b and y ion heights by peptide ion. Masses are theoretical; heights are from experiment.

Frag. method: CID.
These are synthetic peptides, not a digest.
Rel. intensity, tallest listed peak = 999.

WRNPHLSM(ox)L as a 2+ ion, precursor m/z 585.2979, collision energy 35
279.137 (int. 160) y2;
343.188 (int. 152) b2;
346.175 (int. 62) b5(2+);
357.186 (int. 8) y6(2+);
366.169 (int. 336) y3;
402.717 (int. 235) b6(2+);
414.208 (int. 6) y7(2+);
446.233 (int. 372) b7(2+);
457.231 (int. 260) b3;
479.253 (int. 357) y4;
492.258 (int. 37) y8(2+);
519.751 (int. 985) b8(2+);
616.312 (int. 114) y5;
691.342 (int. 582) b5;
713.365 (int. 226) y6;
804.426 (int. 999) b6;
827.408 (int. 111) y7;
891.458 (int. 155) b7;
983.509 (int. 10) y8;
1038.494 (int. 5) b8

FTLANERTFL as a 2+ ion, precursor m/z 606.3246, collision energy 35
249.123 (int. 263) b2;
279.170 (int. 145) y2;
333.184 (int. 1) y5(2+);
362.207 (int. 72) b3;
380.218 (int. 41) y3;
390.206 (int. 11) y6(2+);
416.719 (int. 60) b7(2+);
425.725 (int. 5) y7(2+);
433.245 (int. 182) b4;
467.243 (int. 74) b8(2+);
482.267 (int. 545) y8(2+);
532.790 (int. 168) y9(2+);
536.319 (int. 232) y4;
540.777 (int. 644) b9(2+);
547.287 (int. 83) b5;
665.362 (int. 261) y5;
676.330 (int. 64) b6;
779.405 (int. 999) y6;
832.431 (int. 267) b7;
850.442 (int. 819) y7;
933.479 (int. 367) b8;
963.526 (int. 851) y8;
1064.573 (int. 81) y9;
1080.547 (int. 115) b9

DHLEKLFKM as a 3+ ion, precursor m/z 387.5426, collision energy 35
150.058 (int. 79) y1;
213.114 (int. 4) y3(2+);
248.114 (int. 4) b4(2+);
253.093 (int. 265) b2;
269.657 (int. 308) y4(2+);
278.153 (int. 52) y2;
312.161 (int. 16) b5(2+);
333.704 (int. 91) y5(2+);
366.177 (int. 171) b3;
368.703 (int. 999) b6(2+);
398.225 (int. 26) y6(2+);
425.222 (int. 273) y3;
454.767 (int. 441) y7(2+);
495.220 (int. 170) b4;
506.285 (int. 539) b8(2+);
523.297 (int. 21) y8(2+);
538.306 (int. 150) y4;
623.315 (int. 107) b5;
666.401 (int. 14) y5;
736.399 (int. 7) b6;
795.443 (int. 4) y6;
883.467 (int. 29) b7